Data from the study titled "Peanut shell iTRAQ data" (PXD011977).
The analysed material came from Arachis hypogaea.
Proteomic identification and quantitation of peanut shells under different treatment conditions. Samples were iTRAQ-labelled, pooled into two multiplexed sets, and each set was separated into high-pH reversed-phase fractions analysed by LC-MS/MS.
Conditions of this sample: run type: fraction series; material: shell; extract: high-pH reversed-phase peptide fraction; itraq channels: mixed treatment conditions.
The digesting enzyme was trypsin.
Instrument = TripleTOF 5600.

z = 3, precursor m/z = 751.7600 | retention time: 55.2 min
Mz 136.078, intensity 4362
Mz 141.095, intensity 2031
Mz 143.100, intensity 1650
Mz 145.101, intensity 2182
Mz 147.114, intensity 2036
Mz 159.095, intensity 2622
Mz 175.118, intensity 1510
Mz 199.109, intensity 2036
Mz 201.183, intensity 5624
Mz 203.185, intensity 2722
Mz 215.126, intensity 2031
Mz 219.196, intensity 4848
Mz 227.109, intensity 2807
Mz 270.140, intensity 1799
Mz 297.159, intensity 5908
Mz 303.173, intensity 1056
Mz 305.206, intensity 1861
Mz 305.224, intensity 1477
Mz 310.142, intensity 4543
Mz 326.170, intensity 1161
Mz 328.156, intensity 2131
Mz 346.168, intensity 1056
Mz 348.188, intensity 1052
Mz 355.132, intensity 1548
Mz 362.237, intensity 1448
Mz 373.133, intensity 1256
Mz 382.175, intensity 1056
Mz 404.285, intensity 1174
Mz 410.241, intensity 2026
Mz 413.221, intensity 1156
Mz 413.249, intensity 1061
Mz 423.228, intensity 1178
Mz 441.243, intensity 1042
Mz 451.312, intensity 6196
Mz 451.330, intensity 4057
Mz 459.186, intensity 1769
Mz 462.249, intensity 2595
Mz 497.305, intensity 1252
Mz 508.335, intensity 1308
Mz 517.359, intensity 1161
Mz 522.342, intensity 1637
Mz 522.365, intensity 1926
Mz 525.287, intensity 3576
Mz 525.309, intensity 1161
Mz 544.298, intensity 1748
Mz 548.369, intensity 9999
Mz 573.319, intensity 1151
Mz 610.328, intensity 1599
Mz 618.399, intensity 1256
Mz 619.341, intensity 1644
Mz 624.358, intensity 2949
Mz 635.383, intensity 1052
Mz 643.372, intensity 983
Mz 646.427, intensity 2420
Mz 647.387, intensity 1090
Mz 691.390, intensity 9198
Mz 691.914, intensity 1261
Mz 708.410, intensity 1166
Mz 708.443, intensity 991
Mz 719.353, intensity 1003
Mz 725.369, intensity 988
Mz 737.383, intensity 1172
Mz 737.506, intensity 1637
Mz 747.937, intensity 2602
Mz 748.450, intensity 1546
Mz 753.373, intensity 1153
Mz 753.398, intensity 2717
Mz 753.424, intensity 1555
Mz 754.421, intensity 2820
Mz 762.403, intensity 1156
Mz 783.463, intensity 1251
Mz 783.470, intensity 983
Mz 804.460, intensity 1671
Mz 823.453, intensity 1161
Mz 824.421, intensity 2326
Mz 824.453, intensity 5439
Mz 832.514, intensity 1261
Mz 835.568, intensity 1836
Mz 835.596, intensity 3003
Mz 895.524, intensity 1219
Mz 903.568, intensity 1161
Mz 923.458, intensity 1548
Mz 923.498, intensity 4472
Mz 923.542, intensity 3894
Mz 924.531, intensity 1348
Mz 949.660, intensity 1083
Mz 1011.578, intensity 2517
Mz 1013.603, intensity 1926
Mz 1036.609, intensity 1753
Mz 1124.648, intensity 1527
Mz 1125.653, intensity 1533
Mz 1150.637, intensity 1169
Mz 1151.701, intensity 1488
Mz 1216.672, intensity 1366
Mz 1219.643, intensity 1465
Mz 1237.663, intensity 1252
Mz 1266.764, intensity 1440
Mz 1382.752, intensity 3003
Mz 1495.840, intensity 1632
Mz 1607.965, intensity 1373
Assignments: y1 +K(+304.21) 451.312, y2 +P 548.369, y5 +ANV 832.514, y6 +A 903.568, b1 +(+304.21)-G 362.237, b2 +Y 525.287, b3 +V 624.358, b4 +E 753.398, b5 +A 824.453, b6 +V 923.498, b7 +L 1036.609, b8 +N 1150.637, b9 +S 1237.663, b9-18 1219.643, a2 497.305, immonium Y 136.078
Candidate peptides:
- (+304.21)-GYVEAVLNSLAANVPK(+304.21), secure
Mass error: -18.1 ppm
Observed mass: 2252.258 Da
Residues whose order the peaks leave open: A12-V14